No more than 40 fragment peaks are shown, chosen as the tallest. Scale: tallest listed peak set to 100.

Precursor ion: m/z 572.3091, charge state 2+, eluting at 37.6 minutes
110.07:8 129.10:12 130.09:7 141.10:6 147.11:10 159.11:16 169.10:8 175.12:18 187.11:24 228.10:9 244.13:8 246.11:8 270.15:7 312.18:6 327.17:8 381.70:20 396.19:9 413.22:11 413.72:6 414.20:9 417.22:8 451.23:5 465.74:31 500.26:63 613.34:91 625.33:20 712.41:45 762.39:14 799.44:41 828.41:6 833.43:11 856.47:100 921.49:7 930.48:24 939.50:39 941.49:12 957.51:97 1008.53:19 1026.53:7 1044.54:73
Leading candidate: VSTGSVLSTHR (0.99)
Modifications: none
Molecular formula: C47H82N16O17
Calculated mass: 1142.6044 Da
Precursor error: -0.6 ppm
Cleavages seen: 10 of 10
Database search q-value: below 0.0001
Neutral mass: 1142.604 Da
Residues the ladder does not order: none
Peak annotations: y_1+ +R 175.12; y_2+ +H 312.18; y_3+ +T 413.22; y_4+ +S 500.26; y_5+ +L 613.34; y_6+ +V 712.41; y_7+ +S 799.44; y_8+ +G 856.47; y_9+ +T 957.51; y_10+ +S 1044.54; b_2+ +VS 187.11; y_9-H2O+ 939.50; y_10-H2O+ 1026.53; b_2-H2O+ 169.10; b_3-H2O+ 270.15; b_4-H2O+ 327.17; b_5-H2O+ 414.20; a_2+ 159.11; internal STG-H2O 228.10; internal GSV 244.13; internal STG 246.11

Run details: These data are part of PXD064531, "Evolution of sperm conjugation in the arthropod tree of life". Conditions of this sample: organism: Cuerna striata; material: spermatostyles (pooled from several males); extract: SDS-PAGE gel slice, in-gel tryptic digest; fraction: gel slice 2. The proteins underwent trypsin digestion. What were the spectra measured on? Orbitrap Fusion Lumos.